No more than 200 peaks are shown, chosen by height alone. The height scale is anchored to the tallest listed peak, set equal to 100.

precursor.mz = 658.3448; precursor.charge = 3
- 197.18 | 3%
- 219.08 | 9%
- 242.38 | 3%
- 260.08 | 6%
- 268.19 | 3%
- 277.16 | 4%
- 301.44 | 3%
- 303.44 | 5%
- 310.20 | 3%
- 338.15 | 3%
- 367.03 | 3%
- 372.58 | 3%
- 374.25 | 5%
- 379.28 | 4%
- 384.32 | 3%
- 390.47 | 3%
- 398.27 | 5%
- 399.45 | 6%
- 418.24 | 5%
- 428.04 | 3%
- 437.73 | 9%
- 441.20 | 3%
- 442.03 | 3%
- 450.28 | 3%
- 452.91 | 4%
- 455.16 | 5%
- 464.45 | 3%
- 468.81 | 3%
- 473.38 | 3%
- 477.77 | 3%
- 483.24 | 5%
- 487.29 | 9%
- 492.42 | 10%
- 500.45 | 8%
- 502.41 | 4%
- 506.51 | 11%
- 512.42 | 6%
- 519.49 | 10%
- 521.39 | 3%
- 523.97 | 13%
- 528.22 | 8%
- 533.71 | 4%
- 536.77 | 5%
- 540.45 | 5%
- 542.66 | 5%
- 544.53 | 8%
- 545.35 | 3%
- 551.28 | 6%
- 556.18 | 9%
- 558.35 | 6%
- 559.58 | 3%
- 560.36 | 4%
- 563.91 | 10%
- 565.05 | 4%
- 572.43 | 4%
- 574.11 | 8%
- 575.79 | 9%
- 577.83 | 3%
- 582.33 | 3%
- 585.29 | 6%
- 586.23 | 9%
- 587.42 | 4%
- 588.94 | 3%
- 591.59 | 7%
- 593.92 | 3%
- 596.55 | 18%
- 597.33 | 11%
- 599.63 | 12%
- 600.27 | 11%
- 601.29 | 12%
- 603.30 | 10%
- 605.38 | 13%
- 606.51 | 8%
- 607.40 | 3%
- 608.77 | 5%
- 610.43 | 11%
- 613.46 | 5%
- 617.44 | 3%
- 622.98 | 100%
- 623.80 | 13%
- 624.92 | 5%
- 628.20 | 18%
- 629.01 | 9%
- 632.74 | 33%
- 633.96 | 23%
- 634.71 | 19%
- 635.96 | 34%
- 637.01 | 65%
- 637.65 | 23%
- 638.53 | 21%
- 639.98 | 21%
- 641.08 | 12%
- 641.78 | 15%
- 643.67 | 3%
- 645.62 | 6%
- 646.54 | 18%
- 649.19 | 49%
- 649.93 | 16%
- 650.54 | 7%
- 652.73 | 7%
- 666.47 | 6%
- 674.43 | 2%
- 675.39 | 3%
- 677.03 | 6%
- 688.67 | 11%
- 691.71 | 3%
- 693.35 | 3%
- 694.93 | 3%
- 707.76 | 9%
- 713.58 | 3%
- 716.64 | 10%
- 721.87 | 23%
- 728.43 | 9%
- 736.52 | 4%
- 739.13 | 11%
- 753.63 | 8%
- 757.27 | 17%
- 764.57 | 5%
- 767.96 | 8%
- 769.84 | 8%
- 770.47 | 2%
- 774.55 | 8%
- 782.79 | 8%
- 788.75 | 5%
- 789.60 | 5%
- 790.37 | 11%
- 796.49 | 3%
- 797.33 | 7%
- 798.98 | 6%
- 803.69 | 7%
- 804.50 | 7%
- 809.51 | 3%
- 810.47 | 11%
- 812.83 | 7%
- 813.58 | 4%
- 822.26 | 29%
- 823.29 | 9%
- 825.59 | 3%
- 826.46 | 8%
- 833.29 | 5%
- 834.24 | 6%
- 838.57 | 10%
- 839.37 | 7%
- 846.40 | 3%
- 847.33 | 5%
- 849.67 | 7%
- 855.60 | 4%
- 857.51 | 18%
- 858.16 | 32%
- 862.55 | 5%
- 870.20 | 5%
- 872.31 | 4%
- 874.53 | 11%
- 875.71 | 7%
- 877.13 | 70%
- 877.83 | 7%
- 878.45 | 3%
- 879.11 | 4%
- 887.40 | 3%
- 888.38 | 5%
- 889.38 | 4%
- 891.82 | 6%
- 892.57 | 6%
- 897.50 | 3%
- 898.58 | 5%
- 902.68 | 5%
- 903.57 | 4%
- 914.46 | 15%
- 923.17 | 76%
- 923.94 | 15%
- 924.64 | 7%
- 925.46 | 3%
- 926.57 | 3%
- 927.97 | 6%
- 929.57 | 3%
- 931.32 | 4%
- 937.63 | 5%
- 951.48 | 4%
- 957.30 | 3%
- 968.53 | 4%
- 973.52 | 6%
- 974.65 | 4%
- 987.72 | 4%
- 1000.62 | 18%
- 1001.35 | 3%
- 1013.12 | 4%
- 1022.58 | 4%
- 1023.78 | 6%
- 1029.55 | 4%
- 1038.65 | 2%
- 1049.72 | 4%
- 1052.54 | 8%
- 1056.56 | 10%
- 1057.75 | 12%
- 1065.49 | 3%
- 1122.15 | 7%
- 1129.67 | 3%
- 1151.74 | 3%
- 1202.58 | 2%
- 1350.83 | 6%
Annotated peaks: 437.73 y8²⁺, 487.29 y9²⁺, 519.49 y5, 586.23 b12²⁺, 600.27 y11²⁺, 721.87 y14²⁺, 757.27 y15²⁺ or b8-NH3, 822.26 y16²⁺, 857.51 y17²⁺ or y8-NH3, 874.53 y8, 875.71 y8 M+1, 887.40 b9, 923.17 y18²⁺, 973.52 y9, 974.65 y9 M+1, 1000.62 b10
Match: KMAEAGADILVAHM[Oxidation]GLTTK, confident, 99%
Modified residues: oxidation on M14
Elemental formula: C84H145N23O27S2
Calculated monoisotopic mass: 1972.0122 Da
Bonds covered: 9 of 18
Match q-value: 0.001
Taxon: Eubacterium limosum
Measured neutral mass: 1972.013 Da

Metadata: Sample species: Eubacterium limosum. Sample details: strain: ATCC 8486; genome: CP019962.1; material: cells; treatment: gamma-butyrobetaine as growth substrate; dose: 50 mM; medium: defined anaerobic low salt medium. Cleaved with trypsin. Which instrument? Orbitrap Fusion. MS2 resolution: low (0.5 m/z tolerance).